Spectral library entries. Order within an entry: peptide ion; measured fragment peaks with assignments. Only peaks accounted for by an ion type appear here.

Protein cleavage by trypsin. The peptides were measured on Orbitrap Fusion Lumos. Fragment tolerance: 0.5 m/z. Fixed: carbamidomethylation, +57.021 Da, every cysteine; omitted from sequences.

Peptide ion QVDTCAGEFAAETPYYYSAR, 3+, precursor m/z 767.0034
333.2	31	y3
427.2	33	b4-NH3
431.3	45	b8^2
460.4	110	y7^2
478.2	21	y4-H2O
496.3	71	y4
504.8	81	b9^2
511.0	55	y8^2
531.4	24	b10-H2O^2
540.4	68	b10^2
586.3	26	b5-H2O
587.3	11	b5-H2O M+1
602.0	24	y10-H2O^2
604.4	25	b5
657.4	42	b6-H2O
659.3	133	y5
675.4	55	b6
732.4	49	b7
822.4	118	y6
843.4	130	b8-H2O
861.4	275	b8
919.5	999	y7
990.5	65	b9-H2O
1008.5	83	b9
1020.5	325	y8
1061.5	49	b10-H2O
1079.5	49	b10
1131.6	137	y9-H2O
1132.6	15	y9-H2O M+1
1149.6	240	y9
1202.7	99	y10-H2O
1220.6	219	y10
1273.7	52	y11-H2O
1291.7	91	y11
1438.9	26	y12
Confidence: 0.99

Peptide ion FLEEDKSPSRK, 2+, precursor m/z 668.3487
233.1	376	a2
243.2	26	b2-H2O
261.2	259	b2
390.2	179	b3 or y3
465.0	111	y8-H2O^2 or b8-H2O^2
469.3	43	y4-H2O
474.0	161	y8^2 or b8^2
487.3	351	y4
491.4	35	a4
519.3	80	b4
520.2	33	b4 M+1
529.4	288	y9-H2O^2
538.4	662	y9^2
556.4	50	y5-H2O
574.3	622	y5
595.1	642	y10^2
634.3	198	b5
659.6	832	prec-H2O^2
684.4	34	y6-H2O
702.5	556	y6
762.5	79	b6
800.5	59	y7-NH3
817.5	484	y7
831.4	48	b7-H2O
849.4	208	b7
929.6	102	y8-NH3 or b8-NH3
946.5	647	y8
1057.6	130	y9-H2O
1075.6	999	y9
1161.6	22	a10
1188.7	69	y10
Confidence: 0.99